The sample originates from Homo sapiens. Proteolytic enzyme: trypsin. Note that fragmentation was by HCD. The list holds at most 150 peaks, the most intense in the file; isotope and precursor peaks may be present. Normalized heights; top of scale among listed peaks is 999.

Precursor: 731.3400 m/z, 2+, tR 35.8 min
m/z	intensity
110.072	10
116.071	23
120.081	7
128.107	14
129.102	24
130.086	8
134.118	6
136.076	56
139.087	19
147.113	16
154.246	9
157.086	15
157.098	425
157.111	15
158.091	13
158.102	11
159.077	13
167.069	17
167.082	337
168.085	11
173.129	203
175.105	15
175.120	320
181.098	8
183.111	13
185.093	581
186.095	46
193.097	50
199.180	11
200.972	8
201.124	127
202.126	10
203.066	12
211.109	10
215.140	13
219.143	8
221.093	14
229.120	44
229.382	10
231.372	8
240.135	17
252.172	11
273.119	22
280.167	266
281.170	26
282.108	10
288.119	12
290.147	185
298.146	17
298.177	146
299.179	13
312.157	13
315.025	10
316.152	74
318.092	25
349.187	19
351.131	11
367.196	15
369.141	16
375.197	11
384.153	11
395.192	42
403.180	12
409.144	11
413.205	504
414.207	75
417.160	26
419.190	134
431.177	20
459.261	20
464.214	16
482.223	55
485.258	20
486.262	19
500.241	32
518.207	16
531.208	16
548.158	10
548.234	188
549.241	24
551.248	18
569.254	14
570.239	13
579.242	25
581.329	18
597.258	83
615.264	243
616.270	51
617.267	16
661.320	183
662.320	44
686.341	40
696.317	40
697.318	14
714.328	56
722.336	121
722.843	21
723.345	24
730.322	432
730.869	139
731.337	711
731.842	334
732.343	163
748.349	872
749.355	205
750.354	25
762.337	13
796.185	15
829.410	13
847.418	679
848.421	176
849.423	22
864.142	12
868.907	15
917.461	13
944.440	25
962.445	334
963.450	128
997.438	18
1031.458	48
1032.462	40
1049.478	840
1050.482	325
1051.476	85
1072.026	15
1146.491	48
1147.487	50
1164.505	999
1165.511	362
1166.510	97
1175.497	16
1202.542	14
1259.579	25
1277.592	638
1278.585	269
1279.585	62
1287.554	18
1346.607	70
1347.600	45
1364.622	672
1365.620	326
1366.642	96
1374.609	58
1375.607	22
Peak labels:
175.120	y1 +R
290.147	y2 +D
419.190	y3 +E
548.234	y4 +E
661.320	y5 +L
748.349	y6 +S
847.418	y7 +V
962.445	y8 +D
1049.478	y9 +S
1164.505	y10 +D
1277.592	y11 +L
1364.622	y12 +S
185.093	b2 +PS
298.177	b3 +L
413.205	b4 +D
500.241	b5 +S
615.264	b6 +D
714.328	b7 +V
1287.554	b12
157.111	y1-H2O
158.091	y1-NH3
273.119	y2-NH3
531.208	y4-NH3
829.410	y7-H2O
944.440	y8-H2O
1146.491	y10-H2O
1147.487	y10-NH3
1259.579	y11-H2O
1346.607	y12-H2O
167.082	b2-H2O
280.167	b3-H2O
395.192	b4-H2O
482.223	b5-H2O
597.258	b6-H2O
696.317	b7-H2O
157.098	a2
686.341	a7
722.336	p-H2O^2
731.337	p^2
173.129	int(SL-CO)
183.111	int(SL-H2O)
201.124	int(SL)
203.066	int(DS)
229.120	int(LD)
316.152	int(SLD)
318.092	int(DSD)
417.160	int(DSDV)
431.177	int(LDSD)
158.102	a2 isotope
168.085	b2-H2O isotope
186.095	b2 isotope
202.126	int(SL) isotope
281.170	b3-H2O isotope
299.179	b3 isotope
414.207	b4 isotope
549.241	y4 isotope
616.270	b6 isotope
662.320	y5 isotope
697.318	b7-H2O isotope
722.843	p-H2O^2 isotope
723.345	p-H2O^2 2nd isotope
731.842	p^2 isotope
732.343	p^2 2nd isotope
749.355	y6 isotope
750.354	y6 2nd isotope
848.421	y7 isotope
849.423	y7 2nd isotope
963.450	y8 isotope
1050.482	y9 isotope
1051.476	y9 2nd isotope
1165.511	y10 isotope
1166.510	y10 2nd isotope
1278.585	y11 isotope
1279.585	y11 2nd isotope
1347.600	y12-H2O isotope
1365.620	y12 isotope
Candidate peptides:
- PSLDSDVSLEEDR (99%)
Modified residues: none | Share of listed intensity explained: 89% | Protein: Voltage-dependent L-type calcium channel subunit beta-3 (CACNB3, P54284) | Protein positions: 25-37